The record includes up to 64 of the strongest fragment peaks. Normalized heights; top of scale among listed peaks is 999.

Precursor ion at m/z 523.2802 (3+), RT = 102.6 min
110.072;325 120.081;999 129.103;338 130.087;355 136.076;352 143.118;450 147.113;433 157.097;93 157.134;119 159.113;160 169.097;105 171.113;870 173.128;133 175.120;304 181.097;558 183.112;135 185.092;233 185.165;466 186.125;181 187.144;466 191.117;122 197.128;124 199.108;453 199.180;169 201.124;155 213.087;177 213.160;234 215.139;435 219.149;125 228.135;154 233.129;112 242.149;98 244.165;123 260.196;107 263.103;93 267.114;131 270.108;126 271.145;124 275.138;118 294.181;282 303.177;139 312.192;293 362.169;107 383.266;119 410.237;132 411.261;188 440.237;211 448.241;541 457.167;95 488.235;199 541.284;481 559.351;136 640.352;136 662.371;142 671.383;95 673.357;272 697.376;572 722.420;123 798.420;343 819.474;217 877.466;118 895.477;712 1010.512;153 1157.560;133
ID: PTLVFDPTGVTHQR (high, 99%)
PTMs: none
Chemical formula: C70H110N20O21
Explained intensity: 71%
Bond coverage: 12 of 13
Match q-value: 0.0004
Protein match: Cytochrome c oxidase subunit 4 (CELE_F36A2.7, P90860)
Taxon: Caenorhabditis elegans
Neutral mass: 1566.819 Da
Order not shown by the fragments: P1-T2
What each peak is:
110.072: imm H
120.081: imm F
129.103: internal GV-CO
157.097: internal GV
171.113: a2+
173.128: internal VT-CO
175.120: y1+
181.097: b2-H2O+
183.112: internal VT-H2O
185.092: internal DP-CO
185.165: internal LV-CO
187.144: internal TL-CO
197.128: internal TL-H2O
199.108: b2+
201.124: internal VT
213.087: internal DP
213.160: internal LV
215.139: internal TL
263.103: internal FD
271.145: y4++
294.181: b3-H2O+
303.177: y2+
312.192: b3+
362.169: internal VFD
383.266: a4+
411.261: b4+
440.237: y3+
448.241: y8++
541.284: y4+
640.352: y5+
673.357: b6+
697.376: y6+
798.420: y7+
877.466: y8-H2O+
895.477: y8+
1010.512: y9+
1157.560: y10+

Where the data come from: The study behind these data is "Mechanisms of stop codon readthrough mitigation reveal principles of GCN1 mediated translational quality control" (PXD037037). Organisms in this study: Caenorhabditis elegans and Homo sapiens. Cleavage enzyme: trypsin. Spectra from Q Exactive HF, fragmentation method HCD.